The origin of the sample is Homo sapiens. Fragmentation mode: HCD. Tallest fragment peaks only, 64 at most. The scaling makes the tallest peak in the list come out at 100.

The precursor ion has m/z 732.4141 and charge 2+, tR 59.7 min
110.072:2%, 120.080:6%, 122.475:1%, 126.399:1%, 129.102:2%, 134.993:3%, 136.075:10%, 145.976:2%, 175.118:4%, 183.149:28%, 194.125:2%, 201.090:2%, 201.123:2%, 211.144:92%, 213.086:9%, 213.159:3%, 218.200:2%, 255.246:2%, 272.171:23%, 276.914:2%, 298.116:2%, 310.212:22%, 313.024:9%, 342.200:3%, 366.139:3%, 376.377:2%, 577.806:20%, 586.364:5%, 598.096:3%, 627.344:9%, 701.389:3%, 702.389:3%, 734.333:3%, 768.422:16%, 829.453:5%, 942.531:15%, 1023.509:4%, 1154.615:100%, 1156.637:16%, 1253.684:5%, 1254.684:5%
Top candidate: PLVPDLQDVAQLR (confidence 0.99)
Theoretical neutral mass: 1462.8144 Da | Share of listed intensity explained: 73% | From protein: Extended synaptotagmin-1 (ESYT1, Q9BSJ8) | Protein positions: 311-323
Marked peaks: 1154.62: y10, 211.14: b2, 183.15: a2, 310.21: b3, 577.81: y10^2, 942.53: y8, 627.34: y11^2, 213.09: internal PD, 829.45: y7, 1254.68: y11 M+1, 1253.68: y11, 586.36: y5, 175.12: y1, 342.20: y6-H2O^2, 213.16: internal LV, 701.39: y6